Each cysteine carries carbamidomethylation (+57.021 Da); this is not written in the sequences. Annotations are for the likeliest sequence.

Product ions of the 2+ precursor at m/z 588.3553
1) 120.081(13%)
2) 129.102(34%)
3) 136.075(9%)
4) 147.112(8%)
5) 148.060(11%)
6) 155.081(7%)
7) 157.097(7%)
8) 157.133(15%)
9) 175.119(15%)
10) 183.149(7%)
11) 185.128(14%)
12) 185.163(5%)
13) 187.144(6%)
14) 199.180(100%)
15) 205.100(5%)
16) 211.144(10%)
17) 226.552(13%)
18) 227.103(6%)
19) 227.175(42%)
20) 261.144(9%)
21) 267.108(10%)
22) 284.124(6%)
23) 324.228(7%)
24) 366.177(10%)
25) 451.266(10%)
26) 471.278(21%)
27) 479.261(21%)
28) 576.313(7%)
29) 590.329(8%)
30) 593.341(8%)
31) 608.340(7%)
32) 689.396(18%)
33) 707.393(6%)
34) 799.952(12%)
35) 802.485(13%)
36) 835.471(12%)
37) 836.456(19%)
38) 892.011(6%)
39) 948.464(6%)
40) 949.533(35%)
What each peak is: 148.06 is y1, 183.15 is internal-PL-CO, 199.18 is a2, 211.14 is internal-PL, 227.18 is b2, 261.14 is y2, 267.11 is internal-EH, 324.23 is internal-PLL, 366.18 is internal-VEH, 471.28 is y4, 479.26 is internal-IVEH, 590.33 is y5-H2O, 608.34 is y5, 802.49 is b7, 836.46 is y7, 949.53 is y8
Ranked matches:
* IIIVEHPLLE	firm
Monoisotopic mass: 1174.6962 Da
Mass error: -0.1 ppm
Cleavages seen: 7 of 9
From protein: Electron transfer flavoprotein, alpha subunit (Ferpe_1162, H9UCL8)
Location: 59-68
Termini: one end was not made by the enzyme

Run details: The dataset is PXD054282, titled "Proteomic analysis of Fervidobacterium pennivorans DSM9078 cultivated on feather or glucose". Organism: Fervidobacterium pennivorans DSM 9078. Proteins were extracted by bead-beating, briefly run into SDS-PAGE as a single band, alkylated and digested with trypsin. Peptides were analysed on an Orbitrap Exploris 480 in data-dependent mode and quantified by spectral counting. Experimental condition: strain: DSM 9078; genome: CP003260. The peptides result from digestion with trypsin. For these measurements the instrument was Orbitrap Exploris 480.